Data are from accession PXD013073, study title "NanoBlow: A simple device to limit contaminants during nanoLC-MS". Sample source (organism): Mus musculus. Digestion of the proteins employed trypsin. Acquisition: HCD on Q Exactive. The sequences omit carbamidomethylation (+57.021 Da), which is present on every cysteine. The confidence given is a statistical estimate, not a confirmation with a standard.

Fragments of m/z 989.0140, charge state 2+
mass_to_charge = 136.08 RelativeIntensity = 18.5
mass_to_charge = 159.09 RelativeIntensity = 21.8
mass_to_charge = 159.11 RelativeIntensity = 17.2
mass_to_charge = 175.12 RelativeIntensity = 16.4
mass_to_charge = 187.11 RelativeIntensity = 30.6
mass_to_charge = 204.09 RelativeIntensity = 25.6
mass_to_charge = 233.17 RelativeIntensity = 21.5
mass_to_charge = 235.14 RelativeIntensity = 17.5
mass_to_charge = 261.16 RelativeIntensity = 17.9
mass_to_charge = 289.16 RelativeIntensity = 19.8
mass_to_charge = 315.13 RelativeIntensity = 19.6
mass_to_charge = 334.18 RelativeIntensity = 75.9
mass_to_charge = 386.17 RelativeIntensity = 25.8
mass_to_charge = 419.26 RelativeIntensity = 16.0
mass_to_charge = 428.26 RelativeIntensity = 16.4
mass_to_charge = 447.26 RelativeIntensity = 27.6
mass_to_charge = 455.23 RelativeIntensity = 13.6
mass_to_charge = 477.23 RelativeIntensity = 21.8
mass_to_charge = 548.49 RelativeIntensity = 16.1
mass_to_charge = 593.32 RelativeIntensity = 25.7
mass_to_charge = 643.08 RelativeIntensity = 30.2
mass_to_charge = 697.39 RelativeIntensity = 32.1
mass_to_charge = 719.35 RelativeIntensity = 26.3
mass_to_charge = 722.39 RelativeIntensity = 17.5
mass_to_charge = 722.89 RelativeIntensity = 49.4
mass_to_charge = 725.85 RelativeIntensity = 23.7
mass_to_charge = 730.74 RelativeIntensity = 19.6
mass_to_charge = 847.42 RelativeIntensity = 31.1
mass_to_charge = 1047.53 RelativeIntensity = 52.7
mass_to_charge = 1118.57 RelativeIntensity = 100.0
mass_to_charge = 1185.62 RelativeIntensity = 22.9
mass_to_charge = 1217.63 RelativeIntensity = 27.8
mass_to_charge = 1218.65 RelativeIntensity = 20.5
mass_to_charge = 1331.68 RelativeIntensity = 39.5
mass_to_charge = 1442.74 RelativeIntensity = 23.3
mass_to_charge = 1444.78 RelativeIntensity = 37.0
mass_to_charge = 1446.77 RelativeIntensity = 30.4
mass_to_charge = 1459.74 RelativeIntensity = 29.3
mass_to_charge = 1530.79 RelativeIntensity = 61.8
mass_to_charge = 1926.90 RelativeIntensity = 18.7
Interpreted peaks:
  1118.57 y11
  334.18 b3
  1530.79 y15
  1047.53 y10
  1331.68 y13
  847.42 y8
  187.11 b2
  1459.74 y14
  1217.63 y12
  447.26 b4
  719.35 y7
  477.23 y5
  233.17 int FI-CO
  261.16 int FI
  159.11 a2
  419.26 a4
Call: SVFIAQNVASLQELGGSEK
Conf.: 0.90
Also possible: n/a
Modifications: none | Bond coverage: 11 of 18 | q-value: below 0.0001 | Source protein: E3 ubiquitin-protein ligase UBR4 (Ubr4, A2AN08) | Protein's organism: Mus musculus | Neutral mass: 1976.013 Da